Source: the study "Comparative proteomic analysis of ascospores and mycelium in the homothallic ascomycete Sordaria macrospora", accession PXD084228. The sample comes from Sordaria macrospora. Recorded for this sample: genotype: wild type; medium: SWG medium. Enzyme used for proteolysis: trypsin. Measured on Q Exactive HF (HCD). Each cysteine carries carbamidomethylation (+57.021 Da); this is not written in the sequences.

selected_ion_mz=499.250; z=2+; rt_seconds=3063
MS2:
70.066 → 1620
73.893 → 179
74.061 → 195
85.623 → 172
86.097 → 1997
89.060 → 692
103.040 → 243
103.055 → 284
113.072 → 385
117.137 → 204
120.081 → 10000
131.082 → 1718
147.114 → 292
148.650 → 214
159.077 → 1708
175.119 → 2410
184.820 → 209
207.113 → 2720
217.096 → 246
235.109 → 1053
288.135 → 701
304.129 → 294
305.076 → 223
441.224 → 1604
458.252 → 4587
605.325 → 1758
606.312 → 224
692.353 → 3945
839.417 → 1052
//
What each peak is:
  175.119 y1
  458.252 y3
  605.325 y4
  692.353 y5
  839.417 y6
  159.077 b2
  441.224 y3-NH3
  288.135 b3-H2O
  131.082 a2
  207.113 internal SF-CO
  217.096 internal SF-H2O
  235.109 internal SF
  70.066 imm(P)
  120.081 imm(F)
Ranking:
  ASFSFPWR: 0.99
Elemental formula: C49H64N12O11 | Calculated monoisotopic mass: 996.4818 Da | Share of listed intensity explained: 86% | Backbone bonds with an ion: 5 of 7 | Taxon: Sordaria macrospora | Precursor neutral mass: 996.485 Da